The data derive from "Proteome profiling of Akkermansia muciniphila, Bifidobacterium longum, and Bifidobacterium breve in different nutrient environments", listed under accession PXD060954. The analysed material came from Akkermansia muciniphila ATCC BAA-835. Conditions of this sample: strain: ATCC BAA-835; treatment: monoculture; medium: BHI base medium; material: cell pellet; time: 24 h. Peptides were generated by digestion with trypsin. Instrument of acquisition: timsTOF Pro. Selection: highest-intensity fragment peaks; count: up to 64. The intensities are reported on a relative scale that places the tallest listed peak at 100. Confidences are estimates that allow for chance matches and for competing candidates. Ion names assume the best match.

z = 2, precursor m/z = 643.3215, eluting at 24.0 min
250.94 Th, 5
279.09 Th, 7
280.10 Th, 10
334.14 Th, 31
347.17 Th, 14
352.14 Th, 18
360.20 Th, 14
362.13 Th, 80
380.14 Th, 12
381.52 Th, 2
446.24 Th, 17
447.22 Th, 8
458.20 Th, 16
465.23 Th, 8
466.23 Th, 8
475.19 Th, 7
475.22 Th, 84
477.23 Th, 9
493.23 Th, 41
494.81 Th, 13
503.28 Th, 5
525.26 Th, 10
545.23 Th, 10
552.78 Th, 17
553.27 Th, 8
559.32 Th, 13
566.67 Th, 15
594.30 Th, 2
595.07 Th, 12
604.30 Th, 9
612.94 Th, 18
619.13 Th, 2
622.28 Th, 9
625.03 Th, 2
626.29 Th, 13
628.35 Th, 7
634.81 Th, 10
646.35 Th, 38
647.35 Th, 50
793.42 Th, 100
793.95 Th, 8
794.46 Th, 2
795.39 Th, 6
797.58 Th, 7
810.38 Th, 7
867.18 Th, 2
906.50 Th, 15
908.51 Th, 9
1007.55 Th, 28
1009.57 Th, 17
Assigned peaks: y3 +DGR = 347.17, y4 +V = 446.24, y5 +L = 559.32, y6 +S = 646.35, y7 +F = 793.42, y8 +I = 906.50, y9 +T = 1007.55, b3 +DYT = 380.14, b4 +I = 493.23, y6-H2O = 628.35, b3-H2O = 362.13, b4-H2O = 475.22, b5-H2O = 622.28, a4 = 465.23, precursor-NH3 2+ = 634.81
Plausible peptides:
  DYTIFSLVDGR	high, 99%
Backbone bonds with an ion: 7 of 10
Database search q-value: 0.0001
From protein: Large ribosomal subunit protein bL27 (rpmA, B2UNV3)
Residues: 56-66
Protein's organism: Akkermansia muciniphila
Stretches of unproven order: D1-Y2, D9-R11